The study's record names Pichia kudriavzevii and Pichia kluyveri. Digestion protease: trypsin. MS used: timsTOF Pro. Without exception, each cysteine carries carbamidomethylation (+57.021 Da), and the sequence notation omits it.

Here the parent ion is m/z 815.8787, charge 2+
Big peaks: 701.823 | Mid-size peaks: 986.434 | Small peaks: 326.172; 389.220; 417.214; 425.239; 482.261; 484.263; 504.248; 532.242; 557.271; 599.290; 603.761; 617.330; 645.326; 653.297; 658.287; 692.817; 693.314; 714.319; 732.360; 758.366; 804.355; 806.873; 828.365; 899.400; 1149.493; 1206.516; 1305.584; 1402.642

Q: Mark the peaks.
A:
- b3, 326.172
- internal PVGY, 417.214
- b4, 425.239
- b5, 482.261
- y4, 484.263
- internal PVGYS, 504.248
- y5, 599.290
- y11++, 603.761
- a6, 617.330
- b6, 645.326
- y12++, 653.297
- y13-H2O++, 692.817
- y13-NH3++, 693.314
- y13++, 701.823
- y6, 714.319
- b7, 732.360
- y14++, 758.366
- precursor-H2O++, 806.873
- y7, 828.365
- y8, 899.400
- y9, 986.434
- y10, 1149.493
- y11, 1206.516
- y12, 1305.584
- y13, 1402.642

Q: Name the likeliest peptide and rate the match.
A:
#1 DIPVGYSANDDAHTR (prob. 0.99)

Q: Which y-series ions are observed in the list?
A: y4, y5, y6, y7, y8, y9, y10, y11, y12, y13 and y14.

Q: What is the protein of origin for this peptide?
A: 1,3-beta-glucanosyltransferase (C5L36_0B08480, A0A2U9R2U4, Pichia kudriavzevii), residues 193 to 207; the same sequence is also encoded elsewhere (other genes: 1).